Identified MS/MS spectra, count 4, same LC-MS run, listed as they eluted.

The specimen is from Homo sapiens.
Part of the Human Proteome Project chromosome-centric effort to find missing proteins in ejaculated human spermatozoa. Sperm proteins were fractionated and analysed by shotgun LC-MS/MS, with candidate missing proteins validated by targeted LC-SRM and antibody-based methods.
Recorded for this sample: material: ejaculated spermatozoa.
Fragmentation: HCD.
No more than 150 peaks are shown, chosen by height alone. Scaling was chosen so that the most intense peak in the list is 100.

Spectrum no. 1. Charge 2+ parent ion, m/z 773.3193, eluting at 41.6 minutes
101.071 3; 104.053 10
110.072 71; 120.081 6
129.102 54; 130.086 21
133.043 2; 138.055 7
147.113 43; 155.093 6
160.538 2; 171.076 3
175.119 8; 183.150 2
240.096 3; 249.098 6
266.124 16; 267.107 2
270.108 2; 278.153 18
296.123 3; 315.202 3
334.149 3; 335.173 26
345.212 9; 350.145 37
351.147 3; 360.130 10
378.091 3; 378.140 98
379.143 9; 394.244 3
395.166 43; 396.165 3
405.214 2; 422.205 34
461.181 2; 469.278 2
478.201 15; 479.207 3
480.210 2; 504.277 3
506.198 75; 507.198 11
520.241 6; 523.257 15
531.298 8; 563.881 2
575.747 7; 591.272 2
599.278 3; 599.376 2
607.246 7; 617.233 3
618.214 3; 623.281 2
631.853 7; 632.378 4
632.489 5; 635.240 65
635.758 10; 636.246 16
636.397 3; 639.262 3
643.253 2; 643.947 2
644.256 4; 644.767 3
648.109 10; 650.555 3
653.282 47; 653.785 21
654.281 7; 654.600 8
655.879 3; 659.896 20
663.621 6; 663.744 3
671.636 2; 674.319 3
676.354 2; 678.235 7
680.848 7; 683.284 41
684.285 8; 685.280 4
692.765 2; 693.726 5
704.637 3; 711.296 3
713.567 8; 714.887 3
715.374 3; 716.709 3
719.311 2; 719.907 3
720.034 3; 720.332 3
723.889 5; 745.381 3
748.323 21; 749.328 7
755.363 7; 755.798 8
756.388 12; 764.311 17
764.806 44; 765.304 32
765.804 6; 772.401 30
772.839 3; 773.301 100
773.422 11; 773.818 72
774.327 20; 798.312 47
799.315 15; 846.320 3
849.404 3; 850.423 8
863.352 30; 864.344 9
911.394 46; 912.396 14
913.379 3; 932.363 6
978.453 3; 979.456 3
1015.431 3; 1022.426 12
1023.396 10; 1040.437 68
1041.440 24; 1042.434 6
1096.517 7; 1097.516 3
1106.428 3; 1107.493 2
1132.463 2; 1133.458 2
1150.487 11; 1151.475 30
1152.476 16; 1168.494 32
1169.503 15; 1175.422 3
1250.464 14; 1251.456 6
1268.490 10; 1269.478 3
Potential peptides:
* [Gln->pyro-Glu]-QEHQELDC[Carbamidomethyl]TSGMK - 99%
Modifications: cyclisation to pyroglutamate on the N-terminus and carbamidomethylation on C8 | Bonds covered: 11 of 12 | From protein: A-kinase anchor protein 4 (AKAP4, Q5JQC9) | Taxon: Homo sapiens
Marked peaks: 378.140 [b3], 506.198 [b4], 110.072 [imm(H)], 1040.437 [y9], 635.240 [b5], 129.102 [y1-H2O], 653.282 [y11++], 798.312 [y7], 911.394 [y8], 764.806 [precursor-NH3++], 395.166 [internal EHQ], 147.113 [y1], 683.284 [y6], 350.145 [a3], 422.205 [y4], 1168.494 [y10], 765.304 [precursor-NH3++ isotope], 863.352 [b7], 1151.475 [y10-NH3], 335.173 [y3], 1041.440 [y9 isotope], 130.086 [y1-NH3], 748.323 [b6], 653.785 [y11++ isotope], 278.153 [y2], 764.311 [precursor-H2O++], 1152.476 [y10-NH3 isotope], 636.246 [b5 isotope], 266.124 [internal HQ], 799.315 [y7 isotope], 1169.503 [y10 isotope], 523.257 [y5], 478.201 [a4], 1250.464 [b11-H2O], 912.396 [y8 isotope], 1022.426 [y9-H2O], 1150.487 [y10-H2O], 507.198 [b4 isotope], 104.053 [imm(M)], 360.130 [b3-H2O], 1268.490 [b11], 379.143 [b3 isotope], 684.285 [y6 isotope], 749.328 [b6 isotope], 607.246 [a5], 654.281 [y11++ 2nd isotope], 575.747 [y10-H2O++], 765.804 [precursor-NH3++ 2nd isotope], 249.098 [internal EH-H2O], 846.320 [b7-NH3], 720.332 [a6], 479.207 [a4 isotope], 1106.428 [b9-H2O], 617.233 [b5-H2O], 644.767 [y11-NH3++], 351.147 [a3 isotope], 101.071 [imm(Q)], 396.165 [internal EHQ isotope], 618.214 [b5-NH3], 267.107 [internal EH], 133.043 [imm(C(cam))]

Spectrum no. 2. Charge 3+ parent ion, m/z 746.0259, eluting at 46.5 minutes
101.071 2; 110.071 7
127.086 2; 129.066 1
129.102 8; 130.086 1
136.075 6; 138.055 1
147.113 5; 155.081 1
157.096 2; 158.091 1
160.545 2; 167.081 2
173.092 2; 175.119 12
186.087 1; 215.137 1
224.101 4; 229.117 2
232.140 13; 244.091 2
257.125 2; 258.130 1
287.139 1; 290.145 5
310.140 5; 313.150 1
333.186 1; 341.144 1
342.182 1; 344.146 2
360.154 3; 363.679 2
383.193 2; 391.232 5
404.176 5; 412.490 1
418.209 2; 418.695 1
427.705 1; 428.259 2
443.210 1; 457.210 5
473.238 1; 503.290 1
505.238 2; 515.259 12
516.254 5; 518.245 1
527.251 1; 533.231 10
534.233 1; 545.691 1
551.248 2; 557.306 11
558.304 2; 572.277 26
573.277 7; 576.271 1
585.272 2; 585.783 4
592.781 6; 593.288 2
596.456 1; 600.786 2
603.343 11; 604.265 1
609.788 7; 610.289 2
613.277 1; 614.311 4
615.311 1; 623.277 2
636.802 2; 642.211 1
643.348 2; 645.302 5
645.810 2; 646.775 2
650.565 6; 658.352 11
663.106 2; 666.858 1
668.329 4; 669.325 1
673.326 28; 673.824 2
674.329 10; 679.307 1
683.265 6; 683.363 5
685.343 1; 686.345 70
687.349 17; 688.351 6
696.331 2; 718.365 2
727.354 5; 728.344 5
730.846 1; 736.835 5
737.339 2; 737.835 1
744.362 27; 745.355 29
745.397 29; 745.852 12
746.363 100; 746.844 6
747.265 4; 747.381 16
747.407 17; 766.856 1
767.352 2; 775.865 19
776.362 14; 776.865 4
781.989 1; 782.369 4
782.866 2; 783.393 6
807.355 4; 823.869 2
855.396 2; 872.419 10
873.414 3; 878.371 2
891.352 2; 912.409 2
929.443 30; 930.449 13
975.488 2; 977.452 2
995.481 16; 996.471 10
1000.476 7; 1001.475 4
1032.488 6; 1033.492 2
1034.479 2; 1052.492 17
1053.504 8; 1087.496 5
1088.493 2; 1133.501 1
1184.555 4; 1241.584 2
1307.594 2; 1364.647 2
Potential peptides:
* RASLEEPPDGPSAGQATGPGEGR - 99%
Modifications: none | Bonds covered: 18 of 22 | From protein: Phosphatidylserine synthase 2 (PTDSS2, Q9BVG9) | Taxon: Homo sapiens
Marked peaks: 686.345 [b6], 929.443 [y10], 673.326 [y7], 744.362 [y8], 572.277 [y6], 775.865 [y17++], 687.349 [b6 isotope], 1052.492 [b10], 995.481 [b9], 776.362 [y17++ isotope], 232.140 [y2], 930.449 [y10 isotope], 175.119 [y1], 515.259 [y5], 557.306 [b5], 658.352 [a6], 872.419 [y9], 674.329 [y7 isotope], 1053.504 [b10 isotope], 609.788 [b12-H2O++], 1000.476 [y11], 573.277 [y6 isotope], 592.781 [y13++], 783.393 [b7], 688.351 [b6 2nd isotope], 310.140 [internal PPD], 645.302 [b13-H2O++], 1087.496 [y12], 668.329 [b6-H2O], 782.369 [b16++], 1184.555 [y13], 776.865 [y17++ 2nd isotope], 1001.475 [y11 isotope], 551.248 [internal PPDGPS], 173.092 [internal AT], 912.409 [y10-NH3], 977.452 [b9-H2O], 855.396 [y9-NH3], 428.259 [b4], 782.866 [b16++ isotope], 1364.647 [b14], 101.071 [imm(Q)], 257.125 [internal AGQ], 1088.493 [y12 isotope], 558.304 [b5 isotope], 418.209 [y4], 1307.594 [b13], 383.193 [b7-H2O++], 1034.479 [b10-H2O], 244.091 [internal GEG], 610.289 [b12-H2O++ isotope], 593.288 [y13++ isotope], 127.086 [internal GP-CO], 767.352 [y17-NH3++], 363.679 [y8-H2O++], 1241.584 [y14], 341.144 [internal GPGE], 155.081 [internal GP], 518.245 [b10-NH3++], 313.150 [internal GPSA], 129.066 [internal AG], 186.087 [internal GQ], 766.856 [y17-H2O++], 427.705 [y9-H2O++], 158.091 [b3++]

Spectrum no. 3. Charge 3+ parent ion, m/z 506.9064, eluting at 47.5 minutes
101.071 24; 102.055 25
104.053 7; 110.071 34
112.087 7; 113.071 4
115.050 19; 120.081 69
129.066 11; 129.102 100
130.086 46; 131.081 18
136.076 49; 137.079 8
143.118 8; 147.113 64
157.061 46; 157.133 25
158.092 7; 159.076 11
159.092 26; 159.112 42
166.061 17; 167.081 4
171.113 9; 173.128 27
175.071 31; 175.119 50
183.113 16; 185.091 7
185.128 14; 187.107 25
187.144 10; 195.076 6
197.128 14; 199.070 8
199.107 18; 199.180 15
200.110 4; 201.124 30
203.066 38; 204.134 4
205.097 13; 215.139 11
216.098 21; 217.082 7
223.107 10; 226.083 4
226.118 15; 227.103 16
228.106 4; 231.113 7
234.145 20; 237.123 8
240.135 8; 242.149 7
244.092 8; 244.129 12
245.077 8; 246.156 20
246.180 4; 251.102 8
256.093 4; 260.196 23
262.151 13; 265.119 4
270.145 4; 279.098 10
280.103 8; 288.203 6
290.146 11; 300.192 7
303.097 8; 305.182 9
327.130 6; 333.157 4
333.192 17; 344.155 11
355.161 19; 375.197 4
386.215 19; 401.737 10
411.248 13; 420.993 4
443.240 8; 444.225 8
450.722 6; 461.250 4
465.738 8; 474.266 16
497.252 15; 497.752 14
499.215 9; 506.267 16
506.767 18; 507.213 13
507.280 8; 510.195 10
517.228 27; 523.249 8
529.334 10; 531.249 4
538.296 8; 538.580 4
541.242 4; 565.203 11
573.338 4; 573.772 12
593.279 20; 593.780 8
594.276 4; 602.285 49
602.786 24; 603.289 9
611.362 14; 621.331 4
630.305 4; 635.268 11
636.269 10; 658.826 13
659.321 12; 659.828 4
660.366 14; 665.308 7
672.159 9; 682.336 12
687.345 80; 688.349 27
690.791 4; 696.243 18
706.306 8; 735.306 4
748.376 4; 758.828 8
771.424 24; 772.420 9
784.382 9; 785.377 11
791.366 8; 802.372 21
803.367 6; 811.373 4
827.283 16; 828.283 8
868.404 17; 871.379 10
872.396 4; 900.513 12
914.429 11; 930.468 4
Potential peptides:
* SDIGTDKDPEQWK - 99%
Modifications: none | Bonds covered: 10 of 12 | From protein: L-lactate dehydrogenase A-like 6B (LDHAL6B, Q9BYZ2) | Taxon: Homo sapiens
Marked peaks: 129.102 [y1-H2O], 687.345 [y5], 147.113 [y1], 602.285 [y10++], 130.086 [y1-NH3], 203.066 [b2], 175.071 [a2], 688.349 [y5 isotope], 159.092 [imm(W)], 102.055 [imm(E)], 101.071 [imm(Q)], 602.786 [y10++ isotope], 802.372 [y6], 593.279 [y10-H2O++], 355.161 [b4-H2O], 333.192 [y2], 658.826 [y11++], 659.321 [y11++ isotope], 573.772 [y9++], 603.289 [y10++ 2nd isotope], 523.249 [y8++], 593.780 [y10-H2O++ isotope], 443.240 [y3-H2O], 444.225 [y3-NH3], 465.738 [y7++], 659.828 [y11++ 2nd isotope], 594.276 [y10-H2O++ 2nd isotope], 541.242 [internal PEQW], 930.468 [y7], 461.250 [y3]

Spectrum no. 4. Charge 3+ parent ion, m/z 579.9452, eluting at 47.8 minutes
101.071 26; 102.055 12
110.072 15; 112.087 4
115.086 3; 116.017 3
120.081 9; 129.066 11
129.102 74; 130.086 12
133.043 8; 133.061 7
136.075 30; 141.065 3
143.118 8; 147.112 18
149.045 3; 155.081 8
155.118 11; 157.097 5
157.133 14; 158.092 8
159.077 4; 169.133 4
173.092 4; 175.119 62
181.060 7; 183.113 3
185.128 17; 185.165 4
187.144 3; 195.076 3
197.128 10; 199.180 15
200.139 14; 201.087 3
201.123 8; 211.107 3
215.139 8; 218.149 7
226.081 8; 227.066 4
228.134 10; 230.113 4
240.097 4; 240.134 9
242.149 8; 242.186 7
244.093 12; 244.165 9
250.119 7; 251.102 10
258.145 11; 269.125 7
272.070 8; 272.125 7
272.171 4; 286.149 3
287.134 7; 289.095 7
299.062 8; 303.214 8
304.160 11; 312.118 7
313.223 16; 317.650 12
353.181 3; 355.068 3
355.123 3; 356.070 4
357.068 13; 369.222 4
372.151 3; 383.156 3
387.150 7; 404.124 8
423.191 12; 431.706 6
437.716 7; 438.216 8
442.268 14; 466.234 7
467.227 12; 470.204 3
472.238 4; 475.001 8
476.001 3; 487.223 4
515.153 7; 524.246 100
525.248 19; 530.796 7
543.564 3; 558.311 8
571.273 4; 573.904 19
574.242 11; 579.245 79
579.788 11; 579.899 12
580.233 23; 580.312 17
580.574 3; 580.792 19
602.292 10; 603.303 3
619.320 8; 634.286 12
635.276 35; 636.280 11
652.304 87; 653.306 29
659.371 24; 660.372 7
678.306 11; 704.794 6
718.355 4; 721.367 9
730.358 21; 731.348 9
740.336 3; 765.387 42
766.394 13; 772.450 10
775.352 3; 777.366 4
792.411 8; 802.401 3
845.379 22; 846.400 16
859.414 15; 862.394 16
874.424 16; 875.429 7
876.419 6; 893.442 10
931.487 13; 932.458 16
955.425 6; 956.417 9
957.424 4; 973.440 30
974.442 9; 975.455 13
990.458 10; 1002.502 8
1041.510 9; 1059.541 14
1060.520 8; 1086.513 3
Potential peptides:
* KLAEC[Carbamidomethyl]QDQLQGYER - 99%
Modifications: carbamidomethylation on C5 | Bonds covered: 12 of 13 | From protein: Outer dense fiber protein 2 (ODF2, Q5BJF6) | Taxon: Homo sapiens
Marked peaks: 524.246 [y4], 652.304 [y5], 175.119 [y1], 765.387 [y6], 635.276 [y5-NH3], 973.440 [b8], 136.075 [imm(Y)], 653.306 [y5 isotope], 101.071 [imm(Q)], 845.379 [b7], 730.358 [b6], 525.248 [y4 isotope], 185.128 [internal LA], 313.223 [b3], 442.268 [b4], 157.133 [internal LA-CO], 766.394 [y6 isotope], 317.650 [y5-H2O++], 467.227 [y3], 102.055 [imm(E)], 634.286 [y5-H2O], 244.093 [internal QD], 423.191 [b7++], 304.160 [y2], 636.280 [y5-NH3 isotope], 990.458 [y8-H2O], 602.292 [b5], 893.442 [y7], 974.442 [b8 isotope], 956.417 [b8-NH3], 133.043 [imm(C(cam))], 438.216 [y7-H2O++], 404.124 [internal C[Carbamidomethyl]QD], 242.149 [internal QL], 158.092 [y1-NH3], 242.186 [b2], 289.095 [internal C[Carbamidomethyl]Q], 287.134 [y2-NH3], 955.425 [b8-H2O], 876.419 [y7-NH3], 704.794 [y11-NH3++], 173.092 [internal AE-CO], 487.223 [b8++], 957.424 [b8-NH3 isotope], 112.087 [imm(R-NH3)], 286.149 [y2-H2O], 201.087 [internal AE], 1086.513 [b9], 372.151 [internal QDQ]
Likely co-fragmented peptide: VGDDLTVTNPK [z=2] - 147.112 [y1], 157.097 [b2], 244.165 [y2], 272.125 [b3], 387.150 [b4], 659.371 [y6], 772.450 [y7], 1002.502 [y9]